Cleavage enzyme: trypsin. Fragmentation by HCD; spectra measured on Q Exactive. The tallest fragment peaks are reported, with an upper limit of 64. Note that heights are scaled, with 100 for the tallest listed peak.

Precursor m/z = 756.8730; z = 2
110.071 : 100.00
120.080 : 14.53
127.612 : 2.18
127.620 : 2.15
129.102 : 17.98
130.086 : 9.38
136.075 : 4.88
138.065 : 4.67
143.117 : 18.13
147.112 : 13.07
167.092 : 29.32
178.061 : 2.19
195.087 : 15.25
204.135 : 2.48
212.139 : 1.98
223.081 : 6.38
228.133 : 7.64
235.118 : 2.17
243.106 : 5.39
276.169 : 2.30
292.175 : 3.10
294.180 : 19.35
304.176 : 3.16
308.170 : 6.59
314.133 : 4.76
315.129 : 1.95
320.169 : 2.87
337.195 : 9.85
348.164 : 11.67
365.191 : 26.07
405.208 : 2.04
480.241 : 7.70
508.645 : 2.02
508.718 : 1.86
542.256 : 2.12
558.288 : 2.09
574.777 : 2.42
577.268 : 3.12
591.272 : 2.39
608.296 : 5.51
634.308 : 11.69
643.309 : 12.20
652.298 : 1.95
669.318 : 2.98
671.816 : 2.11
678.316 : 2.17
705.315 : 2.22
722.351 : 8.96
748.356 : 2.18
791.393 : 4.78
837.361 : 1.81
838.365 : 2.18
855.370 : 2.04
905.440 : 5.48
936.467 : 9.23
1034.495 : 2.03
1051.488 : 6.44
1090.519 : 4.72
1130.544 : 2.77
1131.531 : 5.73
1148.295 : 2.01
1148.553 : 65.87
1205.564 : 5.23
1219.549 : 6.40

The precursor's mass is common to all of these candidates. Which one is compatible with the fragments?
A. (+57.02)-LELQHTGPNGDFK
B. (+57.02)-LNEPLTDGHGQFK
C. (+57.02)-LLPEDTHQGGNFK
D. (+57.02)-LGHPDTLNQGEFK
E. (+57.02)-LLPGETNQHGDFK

Selected: D, (+57.02)-LGHPDTLNQGEFK. Compare the matched b and y ions: 4 for A, 5 for B, 4 for C, 19 for D and 4 for E.

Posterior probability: 85%
Fragment annotation: {"110.071": "immonium H", "120.080": "immonium F", "129.102": "y(1)-H2O", "130.086": "y(1)-NH3", "143.117": "a(1)", "147.112": "y(1)", "167.092": "GH-CO internal", "195.087": "GH internal", "228.133": "b(2)", "235.118": "HP internal", "243.106": "NQ internal", "276.169": "y(2)-H2O", "294.180": "y(2)", "314.133": "PDT internal", "315.129": "QGE internal", "337.195": "a(3)", "365.191": "b(3)", "405.208": "y(3)-H2O", "480.241": "y(4)", "574.777": "y(10)²⁺", "577.268": "b(5)", "591.272": "y(5)-NH3", "608.296": "y(5)", "634.308": "y(11)-H2O²⁺", "643.309": "y(11)²⁺", "669.318": "PDTLNQ internal", "671.816": "y(12)²⁺", "678.316": "b(6)", "705.315": "y(6)-NH3", "722.351": "y(6)", "748.356": "p-NH3²⁺", "791.393": "b(7)", "905.440": "b(8)", "936.467": "y(8)", "1051.488": "y(9)", "1090.519": "b(10)", "1130.544": "y(10)-H2O", "1131.531": "y(10)-NH3", "1148.553": "y(10)", "1219.549": "b(11)"}